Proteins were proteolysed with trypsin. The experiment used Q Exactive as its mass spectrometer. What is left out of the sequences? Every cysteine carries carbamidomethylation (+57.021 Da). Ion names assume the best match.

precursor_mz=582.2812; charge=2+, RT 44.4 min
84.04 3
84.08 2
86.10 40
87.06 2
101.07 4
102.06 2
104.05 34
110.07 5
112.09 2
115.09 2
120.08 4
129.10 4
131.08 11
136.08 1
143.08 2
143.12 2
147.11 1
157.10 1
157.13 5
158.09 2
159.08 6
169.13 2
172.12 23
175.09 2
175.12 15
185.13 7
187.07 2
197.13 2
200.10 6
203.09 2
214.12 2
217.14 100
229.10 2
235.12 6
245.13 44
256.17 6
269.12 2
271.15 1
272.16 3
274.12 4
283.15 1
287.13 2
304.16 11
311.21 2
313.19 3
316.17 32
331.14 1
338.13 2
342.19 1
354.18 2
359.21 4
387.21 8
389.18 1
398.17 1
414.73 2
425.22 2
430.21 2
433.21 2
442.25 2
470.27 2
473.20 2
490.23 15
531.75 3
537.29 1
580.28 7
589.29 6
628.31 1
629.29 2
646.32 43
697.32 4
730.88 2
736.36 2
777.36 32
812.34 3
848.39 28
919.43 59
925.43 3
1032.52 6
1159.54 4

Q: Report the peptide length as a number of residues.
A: Number of residues: 11.

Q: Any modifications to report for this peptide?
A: Modifications to report: none.

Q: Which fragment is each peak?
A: 175.12 y1 +R; 304.16 y2 +E; 433.21 y3 +E; 490.23 y4 +G; 589.29 y5 +V; 646.32 y6 +G; 777.36 y7 +M; 389.18 y7^2; 848.39 y8 +A; 919.43 y9 +A; 1032.52 y10 +L; 245.13 b2 +ML; 316.17 b3 +A; 387.21 b4 +A; 158.09 y1-17; 287.13 y2-17; 473.20 y4-17; 628.31 y6-18; 629.29 y6-17; 217.14 a2; 359.21 a4; 115.09 int(AA-28); 129.10 int(GV-28); 143.08 int(AA); 157.10 int(GV); 157.13 int(LA-28); 159.08 int(GE-28); 175.09 int(AM-28); 185.13 int(LA); 187.07 int(GE); 203.09 int(AM); 214.12 int(GVG); 256.17 int(LAA); 274.12 int(AAM); 331.14 int(AAMG); 84.04 immonium E-18; 86.10 immonium L/I; 102.06 immonium E; 104.05 immonium M; 112.09 immonium R-17

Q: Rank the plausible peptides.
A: MLAAMGVGEER
Confidence in the match: 0.99
Runners-up: -

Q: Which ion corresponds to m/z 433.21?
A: The ion observed at m/z 433.21 is y3. It represents the last 3 residues (EER), charge 1+.